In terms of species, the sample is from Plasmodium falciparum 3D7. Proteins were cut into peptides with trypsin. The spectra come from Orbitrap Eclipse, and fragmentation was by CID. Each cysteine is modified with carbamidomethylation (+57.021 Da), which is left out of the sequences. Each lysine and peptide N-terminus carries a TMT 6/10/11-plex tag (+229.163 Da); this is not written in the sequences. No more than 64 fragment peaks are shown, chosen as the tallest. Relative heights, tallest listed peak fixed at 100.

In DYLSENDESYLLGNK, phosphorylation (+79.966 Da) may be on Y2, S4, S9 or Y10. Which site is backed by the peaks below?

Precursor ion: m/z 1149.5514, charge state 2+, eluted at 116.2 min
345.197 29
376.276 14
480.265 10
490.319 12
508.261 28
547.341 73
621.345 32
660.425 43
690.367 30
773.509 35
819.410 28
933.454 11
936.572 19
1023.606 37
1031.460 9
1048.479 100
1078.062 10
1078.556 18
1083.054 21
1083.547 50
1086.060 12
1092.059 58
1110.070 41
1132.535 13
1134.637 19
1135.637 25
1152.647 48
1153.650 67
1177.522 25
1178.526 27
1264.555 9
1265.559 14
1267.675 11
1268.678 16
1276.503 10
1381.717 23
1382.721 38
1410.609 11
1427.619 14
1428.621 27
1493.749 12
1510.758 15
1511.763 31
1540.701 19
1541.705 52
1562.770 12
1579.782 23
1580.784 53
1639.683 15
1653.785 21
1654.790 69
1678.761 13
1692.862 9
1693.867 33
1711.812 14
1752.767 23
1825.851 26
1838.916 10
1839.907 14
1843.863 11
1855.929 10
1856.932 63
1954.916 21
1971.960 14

The site of modification is S4; the peptide is DYLS[+79.9663]ENDESYLLGNK. Evidence: b_2 at 508.261 and b_3 at 621.345. Fits S4. Does not fit Y2. Compatible with y_7 at 1023.606, y_8 at 1152.647 and y_10 at 1381.717: S4. Not compatible: S9. Agreement with y_7 at 1023.606, y_8 at 1152.647 and y_10 at 1381.717 is found for S4 but not for Y10.

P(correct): 99%
Identified fragments:
376.276: y_1
490.319: y_2
547.341: y_3
660.425: y_4
773.509: y_5
936.572: y_6
1023.606: y_7
1152.647: y_8
1267.675: y_9
1381.717: y_10
1510.758: y_11
345.197: b_1
508.261: b_2
621.345: b_3
1134.637: y_8-H2O
1579.782: y_12-H3PO4
1692.862: y_13-H3PO4
1855.929: y_14-H3PO4
690.367: b_4-H3PO4
819.410: b_5-H3PO4
933.454: b_6-H3PO4
1048.479: b_7-H3PO4
1177.522: b_8-H3PO4
1264.555: b_9-H3PO4
1427.619: b_10-H3PO4
1540.701: b_11-H3PO4
1653.785: b_12-H3PO4
480.265: a_2
1135.637: y_8-H2O+i
1153.650: y_8+i
1178.526: b_8-H3PO4+i
1265.559: b_9-H3PO4+i
1268.678: y_9+i
1382.721: y_10+i